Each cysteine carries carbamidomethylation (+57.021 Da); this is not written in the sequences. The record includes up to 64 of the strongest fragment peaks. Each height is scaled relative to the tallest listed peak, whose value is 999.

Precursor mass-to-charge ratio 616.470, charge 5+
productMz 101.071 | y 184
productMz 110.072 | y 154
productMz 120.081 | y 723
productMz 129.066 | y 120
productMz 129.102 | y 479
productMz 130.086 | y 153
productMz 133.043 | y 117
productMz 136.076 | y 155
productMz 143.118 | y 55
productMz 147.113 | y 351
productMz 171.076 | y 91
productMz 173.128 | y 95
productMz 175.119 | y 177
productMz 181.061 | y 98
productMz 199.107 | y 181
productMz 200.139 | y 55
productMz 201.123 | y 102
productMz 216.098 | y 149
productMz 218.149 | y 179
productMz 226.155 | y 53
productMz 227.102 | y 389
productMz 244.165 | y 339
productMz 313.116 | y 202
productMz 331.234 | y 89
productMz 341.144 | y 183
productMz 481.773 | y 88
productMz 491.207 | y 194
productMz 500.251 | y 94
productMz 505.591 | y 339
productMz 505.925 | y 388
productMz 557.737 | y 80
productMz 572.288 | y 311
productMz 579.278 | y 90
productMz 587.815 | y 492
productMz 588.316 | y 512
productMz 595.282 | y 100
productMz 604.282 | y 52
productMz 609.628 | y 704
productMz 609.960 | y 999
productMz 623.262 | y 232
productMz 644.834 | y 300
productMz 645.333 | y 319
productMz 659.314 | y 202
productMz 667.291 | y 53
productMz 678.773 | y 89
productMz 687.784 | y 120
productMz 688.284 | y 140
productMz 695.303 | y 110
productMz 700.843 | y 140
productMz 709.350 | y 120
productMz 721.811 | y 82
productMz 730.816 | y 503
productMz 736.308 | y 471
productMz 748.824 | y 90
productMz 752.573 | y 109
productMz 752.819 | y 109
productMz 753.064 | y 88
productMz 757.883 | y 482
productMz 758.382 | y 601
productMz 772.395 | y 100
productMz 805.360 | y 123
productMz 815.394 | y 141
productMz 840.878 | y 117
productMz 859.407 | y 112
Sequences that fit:
1) AGSICRPAKDECDFPEMCTGHSPACPK, fairly high
Monoisotopic mass: 3077.2922 Da
Explained intensity: 37%
Backbone bonds with an ion: 11 of 26
Protein: Disintegrin and metalloproteinase domain-containing protein 7 (ADAM7, Q9H2U9)
Location: 456-482
Measured neutral mass: 3077.314 Da
Stretches of unproven order: A1-G2, I4-D13, C18-H21, P23-C25
Peak annotations: 147.113 is y1, 244.165 is y2, 572.288 is y5, 659.314 is y6, 557.737 is y10++, 623.262 is y11++, 687.784 is y12++, 736.308 is y13++, 491.207 is y13+++, 129.066 is b2, 216.098 is b3, 730.816 is b13++, 129.102 is y1-H2O, 130.086 is y1-NH3, 226.155 is y2-H2O, 678.773 is y12-H2O++, 721.811 is b13-H2O++, 101.071 is a2, 110.072 is H immonium, 120.081 is F immonium, 133.043 is C(cam) immonium, 688.284 is y12++ iso1

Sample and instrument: Biological source: Homo sapiens. Sample details: material: ejaculated spermatozoa. The digesting enzyme was trypsin. Fragmentation type: HCD.